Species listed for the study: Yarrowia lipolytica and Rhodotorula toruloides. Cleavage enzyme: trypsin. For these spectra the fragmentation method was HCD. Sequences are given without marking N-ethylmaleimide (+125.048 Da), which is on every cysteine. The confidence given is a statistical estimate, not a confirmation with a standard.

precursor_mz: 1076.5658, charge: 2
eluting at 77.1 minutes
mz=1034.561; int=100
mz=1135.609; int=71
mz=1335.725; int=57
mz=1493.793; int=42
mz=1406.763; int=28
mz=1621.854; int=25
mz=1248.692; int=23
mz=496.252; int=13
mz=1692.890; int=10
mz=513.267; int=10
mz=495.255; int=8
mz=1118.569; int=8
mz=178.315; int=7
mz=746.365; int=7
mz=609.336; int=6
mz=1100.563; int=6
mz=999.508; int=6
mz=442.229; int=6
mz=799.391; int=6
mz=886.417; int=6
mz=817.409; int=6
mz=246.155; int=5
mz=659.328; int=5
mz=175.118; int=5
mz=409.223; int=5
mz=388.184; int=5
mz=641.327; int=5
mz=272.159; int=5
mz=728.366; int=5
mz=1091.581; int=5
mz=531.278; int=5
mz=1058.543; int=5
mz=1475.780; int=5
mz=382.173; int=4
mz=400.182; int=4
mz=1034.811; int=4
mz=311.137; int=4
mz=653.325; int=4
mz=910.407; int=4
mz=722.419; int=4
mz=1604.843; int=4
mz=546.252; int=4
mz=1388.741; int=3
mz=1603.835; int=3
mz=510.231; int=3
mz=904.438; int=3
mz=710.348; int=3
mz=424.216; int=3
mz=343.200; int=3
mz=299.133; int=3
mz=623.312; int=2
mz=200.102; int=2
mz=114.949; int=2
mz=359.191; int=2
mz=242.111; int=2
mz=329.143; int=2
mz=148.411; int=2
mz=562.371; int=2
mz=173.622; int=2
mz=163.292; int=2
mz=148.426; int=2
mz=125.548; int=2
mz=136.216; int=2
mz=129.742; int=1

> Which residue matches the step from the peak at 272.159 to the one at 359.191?
They sit 87.032 apart, and that matches serine (S) (residue mass 87.032).

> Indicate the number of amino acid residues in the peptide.
21 residues in total.

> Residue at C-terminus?
Arginine, i.e. R.

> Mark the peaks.
175.118 = y1, 200.102 = internal AQ, 246.155 = y2, 272.159 = b3, 359.191 = b4, 388.184 = internal STAQ, 409.223 = y3, 442.229 = b5-H2O, 496.252 = y4, 513.267 = b6-H2O, 531.278 = b6, 609.336 = y5, 641.327 = b7-H2O, 659.328 = b7, 722.419 = y6, 746.365 = b8, 799.391 = b9-H2O, 817.409 = b9, 886.417 = b10-H2O, 904.438 = b10, 999.508 = b11-H2O, 1034.561 = y9, 1100.563 = b12-H2O, 1118.569 = b12, 1135.609 = y10, 1248.692 = y11, 1335.725 = y12, 1388.741 = y13-H2O, 1406.763 = y13, 1475.780 = y14-H2O, 1493.793 = y14, 1603.835 = y15-H2O, 1604.843 = y15-NH3, 1621.854 = y15, 1692.890 = y16

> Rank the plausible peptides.
1. SAISTAQSASLTPSQLLSYAR, probability 99%

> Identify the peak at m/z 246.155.
The identity of the m/z 246.155 peak is y2: the last 2 residues (AR), charge 1+.